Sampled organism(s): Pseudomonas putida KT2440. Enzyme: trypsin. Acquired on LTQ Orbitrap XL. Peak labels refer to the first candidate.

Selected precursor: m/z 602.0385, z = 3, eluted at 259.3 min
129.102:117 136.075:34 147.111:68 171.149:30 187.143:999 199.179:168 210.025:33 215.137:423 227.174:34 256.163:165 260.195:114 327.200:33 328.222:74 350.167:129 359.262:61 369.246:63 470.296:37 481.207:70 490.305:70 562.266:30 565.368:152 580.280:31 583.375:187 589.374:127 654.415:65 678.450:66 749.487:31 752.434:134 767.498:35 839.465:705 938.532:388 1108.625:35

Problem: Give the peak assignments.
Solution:
| m/z | ion |
|---|---|
| 129.102 | y1-H2O |
| 136.075 | immonium Y |
| 147.111 | y1 |
| 187.143 | a2 |
| 199.179 | int(IL-CO) |
| 215.137 | b2 |
| 227.174 | int(IL) |
| 256.163 | int(IAA) |
| 260.195 | y2 |
| 327.200 | int(AALA) |
| 328.222 | b3 |
| 350.167 | int(VSY) |
| 359.262 | y3 |
| 369.246 | int(LIAA) |
| 481.207 | int(SYVM) |
| 490.305 | y4 |
| 565.368 | b6-H2O |
| 583.375 | b6 |
| 589.374 | y5 |
| 678.450 | b7-H2O |
| 749.487 | b8-H2O |
| 752.434 | y6 |
| 767.498 | b8 |
| 839.465 | y7 |
| 938.532 | y8 |
| 1108.625 | y10 |

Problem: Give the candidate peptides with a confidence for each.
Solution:
  TILIAALAVVSYVMVLK: 99%